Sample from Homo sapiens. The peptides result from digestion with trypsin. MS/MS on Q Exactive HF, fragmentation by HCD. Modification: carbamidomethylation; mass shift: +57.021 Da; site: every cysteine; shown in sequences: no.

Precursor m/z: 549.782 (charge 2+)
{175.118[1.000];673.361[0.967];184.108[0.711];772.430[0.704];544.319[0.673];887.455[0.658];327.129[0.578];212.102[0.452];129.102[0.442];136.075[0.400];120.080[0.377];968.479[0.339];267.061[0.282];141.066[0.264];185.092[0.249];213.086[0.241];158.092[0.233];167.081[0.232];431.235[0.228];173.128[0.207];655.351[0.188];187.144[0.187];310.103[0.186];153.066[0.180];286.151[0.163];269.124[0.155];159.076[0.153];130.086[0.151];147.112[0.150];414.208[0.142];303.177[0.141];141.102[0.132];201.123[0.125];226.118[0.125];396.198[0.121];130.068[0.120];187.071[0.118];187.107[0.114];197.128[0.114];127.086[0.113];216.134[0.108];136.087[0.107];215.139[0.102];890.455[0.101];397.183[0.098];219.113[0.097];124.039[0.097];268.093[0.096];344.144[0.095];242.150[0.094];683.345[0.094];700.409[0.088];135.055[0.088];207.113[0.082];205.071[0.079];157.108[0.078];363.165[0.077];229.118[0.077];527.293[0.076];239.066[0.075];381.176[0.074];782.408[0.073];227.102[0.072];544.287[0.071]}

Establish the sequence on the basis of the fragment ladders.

Since the precursor at m/z 549.782 has charge 2+, its neutral mass is 1097.549 Da.

The y series is read from the C-terminus and starts from water plus a proton (19.018):
y1 175.118: +156.100 = R
y2 303.177: +128.059 = Q
y3 431.235: +128.058 = Q
y4 544.319: +113.084 = L/I
y5 673.361: +129.042 = E
y6 772.430: +99.069 = V
y7 887.455: +115.025 = D
Last y ion to MH+: 211.10 = perhaps N + P (order unknown)

Series: b; read from: N-terminus; start: a proton (1.007):
b1 141.066: +140.059 = N with the terminal +26.02
b2 212.102: +71.036 = A
b3 327.129: +115.027 = D

Calculated mass 1097.547 Da; matched peptide [+26.0157]-NADVELQQR. The ladders do not distinguish L from I.

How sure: 85%
Peaks accounted for:
141.066 b1
157.108 y1-H2O
158.092 y1-NH3
159.076 int. AD-CO
175.118 y1
184.108 a2
187.071 int. AD
201.123 int. VE-CO
212.102 b2
229.118 int. VE
242.150 int. LQ
286.151 y2-NH3
303.177 y2
310.103 b3-NH3
327.129 b3
344.144 int. DVE
414.208 y3-NH3
431.235 y3
527.293 y4-NH3
544.319 y4
655.351 y5-H2O
673.361 y5
772.430 y6
887.455 y7